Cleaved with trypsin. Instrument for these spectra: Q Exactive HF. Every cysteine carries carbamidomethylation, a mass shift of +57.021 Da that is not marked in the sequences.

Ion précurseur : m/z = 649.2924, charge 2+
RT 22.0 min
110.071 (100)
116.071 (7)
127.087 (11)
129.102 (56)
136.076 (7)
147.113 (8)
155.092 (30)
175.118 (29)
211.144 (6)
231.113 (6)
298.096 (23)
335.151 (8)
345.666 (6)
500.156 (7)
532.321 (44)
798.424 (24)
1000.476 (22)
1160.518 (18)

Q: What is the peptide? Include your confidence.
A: HCSDHEPLFR
Assignment confidence: firm

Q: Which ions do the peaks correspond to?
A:
110.07 H immonium
175.12 y1
211.14 PL internal
298.10 b2
500.16 b4
532.32 y4
798.42 y6
1000.48 y8
1160.52 y9